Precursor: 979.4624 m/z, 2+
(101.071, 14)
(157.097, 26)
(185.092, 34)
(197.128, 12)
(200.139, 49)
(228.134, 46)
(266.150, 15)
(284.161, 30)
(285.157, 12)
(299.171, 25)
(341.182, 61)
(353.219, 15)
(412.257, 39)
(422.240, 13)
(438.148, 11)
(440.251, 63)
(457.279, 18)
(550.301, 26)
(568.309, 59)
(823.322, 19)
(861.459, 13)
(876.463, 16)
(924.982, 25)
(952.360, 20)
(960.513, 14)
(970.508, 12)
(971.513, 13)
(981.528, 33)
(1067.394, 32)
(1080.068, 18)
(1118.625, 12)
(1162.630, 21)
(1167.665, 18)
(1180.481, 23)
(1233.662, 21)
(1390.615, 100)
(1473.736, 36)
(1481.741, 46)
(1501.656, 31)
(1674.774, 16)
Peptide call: SPVGVQPILN[Deamidated]EHTFC[Carbamidomethyl]AGM (firm, 99%)
PTMs: deamidation on N10 and carbamidomethylation on C15 | Theoretical neutral mass: 1956.9074 Da | Precursor mass error: +1.5 ppm | Share of listed intensity explained: 69% | Backbone bonds with an ion: 10 of 17 | Protein match: Haptoglobin (HP, P00738) | Protein's organism: Homo sapiens | Precursor neutral mass: 1956.910 Da
Fragment assignments: 1390.615 (y12), 440.251 (b5), 341.182 (b4), 568.309 (b6), 200.139 (int. VQ-CO), 228.134 (int. VQ), 412.257 (a5), 185.092 (b2), 1067.394 (y9), 1501.656 (y13-NH3), 284.161 (b3), 157.097 (a2), 550.301 (b6-H2O), 1180.481 (y10), 952.360 (y8), 823.322 (y7), 1674.774 (y15), 353.219 (int. PVGV), 266.150 (b3-H2O), 101.071 (Q immonium), 422.240 (b5-H2O), 197.128 (int. PV), 285.157 (int. GVQ), 438.148 (y4)

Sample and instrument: The sample material stems from Homo sapiens. Sample details: material: prostate tissue, FFPE radical prostatectomy; extract: whole cell protein extract, FASP digest; method: super-SILAC spike-in, SAX fractionation, Q Exactive. Tandem mass spectra were obtained by HCD.